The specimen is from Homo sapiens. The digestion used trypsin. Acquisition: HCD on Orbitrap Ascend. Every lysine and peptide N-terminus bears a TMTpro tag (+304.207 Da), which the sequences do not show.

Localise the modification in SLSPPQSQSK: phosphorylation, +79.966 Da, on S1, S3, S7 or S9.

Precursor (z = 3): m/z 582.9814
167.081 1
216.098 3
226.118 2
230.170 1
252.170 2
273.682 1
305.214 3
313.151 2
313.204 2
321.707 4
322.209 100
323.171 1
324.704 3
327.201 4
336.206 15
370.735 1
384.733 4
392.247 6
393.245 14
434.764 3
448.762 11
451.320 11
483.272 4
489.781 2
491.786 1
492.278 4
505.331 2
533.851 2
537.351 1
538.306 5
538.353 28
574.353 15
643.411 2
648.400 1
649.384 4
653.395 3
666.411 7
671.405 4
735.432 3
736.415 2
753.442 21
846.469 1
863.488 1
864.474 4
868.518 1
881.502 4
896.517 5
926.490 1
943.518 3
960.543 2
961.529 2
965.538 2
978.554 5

A fit to b1 at 392.247 and b2 at 505.331 is obtained with S3 and not with S1. The evidence from y7(2+) at 538.306, y4 at 753.442 and y6 at 978.554 fits S3 and not S7. Ion evidence (y2 at 538.353, y3 at 666.411 and y4 at 753.442) fits S3, not S9. The site is S3, that is, SLS(ph)PPQSQSK.

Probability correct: 99%
Labelled peaks: 216.098 (internal QS), 226.118 (internal PQ), 305.214 (whole tag), 313.151 (internal PQS), 323.171 (internal PPQ), 324.704 (y3-H2O(2+)), 392.247 (b1), 451.320 (y1), 489.781 (y6(2+)), 505.331 (b2), 538.306 (y7(2+)), 538.353 (y2), 574.353 (b3-H3PO4), 648.400 (y3-H2O), 649.384 (y3-NH3), 666.411 (y3), 671.405 (b4-H3PO4), 735.432 (y4-H2O), 736.415 (y4-NH3), 753.442 (y4), 863.488 (y5-H2O), 864.474 (y5-NH3), 881.502 (y5), 896.517 (b6-H3PO4), 960.543 (y6-H2O), 961.529 (y6-NH3), 978.554 (y6)